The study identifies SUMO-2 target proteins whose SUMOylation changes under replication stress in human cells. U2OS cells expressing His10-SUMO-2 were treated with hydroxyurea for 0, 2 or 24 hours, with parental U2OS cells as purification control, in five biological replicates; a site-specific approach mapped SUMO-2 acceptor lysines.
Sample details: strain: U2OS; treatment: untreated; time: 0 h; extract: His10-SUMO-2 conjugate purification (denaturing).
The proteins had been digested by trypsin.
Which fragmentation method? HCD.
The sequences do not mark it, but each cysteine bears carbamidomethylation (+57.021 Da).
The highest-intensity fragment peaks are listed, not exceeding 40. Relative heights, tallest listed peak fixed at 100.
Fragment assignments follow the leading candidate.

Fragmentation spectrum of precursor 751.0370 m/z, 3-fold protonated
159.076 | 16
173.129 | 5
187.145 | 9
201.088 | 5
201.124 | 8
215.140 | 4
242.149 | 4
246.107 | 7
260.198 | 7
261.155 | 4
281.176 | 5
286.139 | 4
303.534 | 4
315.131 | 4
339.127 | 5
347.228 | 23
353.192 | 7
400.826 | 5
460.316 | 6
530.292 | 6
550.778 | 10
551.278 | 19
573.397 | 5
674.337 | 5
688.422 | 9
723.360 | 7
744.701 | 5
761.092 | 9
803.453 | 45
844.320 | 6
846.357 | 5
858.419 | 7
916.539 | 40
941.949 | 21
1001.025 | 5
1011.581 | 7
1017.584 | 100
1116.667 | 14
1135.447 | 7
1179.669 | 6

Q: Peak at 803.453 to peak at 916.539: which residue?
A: With a residue mass of 113.084, leucine or isoleucine (L/I) matches the gap of 113.086.

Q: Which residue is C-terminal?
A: Lysine, symbol K.

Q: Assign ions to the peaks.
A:
m/z 260.198: y2
m/z 347.228: y3
m/z 460.316: y4
m/z 573.397: y5
m/z 688.422: y6
m/z 803.453: y7
m/z 916.539: y8
m/z 1017.584: y9
m/z 1116.667: y10
m/z 159.076: b2
m/z 246.107: b3
m/z 1135.447: b13
m/z 315.131: b4-H2O
m/z 173.129: int. TV-CO
m/z 187.145: int. TL-CO
m/z 201.088: int. AE
m/z 201.124: int. TV
m/z 215.140: int. TL

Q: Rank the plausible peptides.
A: SASSNSAEAGGDTVTLDDILSLK (confident, 99%)

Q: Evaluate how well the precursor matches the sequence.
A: The expected m/z is 751.0360, making the error +1.3 ppm.

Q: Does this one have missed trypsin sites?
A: Zero.